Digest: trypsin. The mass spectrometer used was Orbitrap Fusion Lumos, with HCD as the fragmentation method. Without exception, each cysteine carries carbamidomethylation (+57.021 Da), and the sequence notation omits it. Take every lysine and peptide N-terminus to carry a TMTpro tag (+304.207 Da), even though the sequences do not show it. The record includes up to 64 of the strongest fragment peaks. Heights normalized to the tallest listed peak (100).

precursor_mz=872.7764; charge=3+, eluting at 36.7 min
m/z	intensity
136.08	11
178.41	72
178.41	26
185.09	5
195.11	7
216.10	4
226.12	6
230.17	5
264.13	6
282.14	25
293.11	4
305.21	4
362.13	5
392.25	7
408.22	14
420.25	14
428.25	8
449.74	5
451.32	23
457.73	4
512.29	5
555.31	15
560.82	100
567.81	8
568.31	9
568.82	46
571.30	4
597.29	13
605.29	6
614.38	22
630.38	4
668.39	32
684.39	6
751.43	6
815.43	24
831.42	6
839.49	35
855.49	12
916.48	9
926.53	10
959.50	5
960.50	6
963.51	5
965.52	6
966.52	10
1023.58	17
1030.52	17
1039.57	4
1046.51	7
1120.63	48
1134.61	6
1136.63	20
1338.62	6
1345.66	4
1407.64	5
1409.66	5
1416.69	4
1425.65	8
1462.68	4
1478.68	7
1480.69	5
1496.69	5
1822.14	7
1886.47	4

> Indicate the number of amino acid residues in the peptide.
Length: 17 residues.

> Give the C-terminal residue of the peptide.
The residue is lysine (K).

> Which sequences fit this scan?
  SYLM(diox)TNYESAPPSPQYK (prob. 0.90)

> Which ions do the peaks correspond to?
136.08 immonium Y | 185.09 internal PS | 195.11 internal PP | 216.10 internal TN | 226.12 internal PQ | 264.13 internal PPS-H2O | 282.14 internal PPS | 293.11 internal YE | 305.21 intact tag | 392.25 b1 | 420.25 y4++ | 451.32 y1 | 512.29 y6++ | 555.31 b2 | 560.82 y7++ | 614.38 y2 | 668.39 b3 | 831.42 b4 | 839.49 y4 | 926.53 y5 | 1023.58 y6 | 1046.51 b6 | 1120.63 y7 | 1338.62 b8 | 1407.64 b9-H2O | 1425.65 b9 | 1478.68 b10-H2O | 1496.69 b10

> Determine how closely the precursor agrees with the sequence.
From the calculated m/z, 872.7764, an error of 0.0 ppm follows.

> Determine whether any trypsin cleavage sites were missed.
Zero missed sites.

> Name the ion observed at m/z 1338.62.
Identity of m/z 1338.62: b8 - the first 8 residues (SYLMTNYE), charge 1+.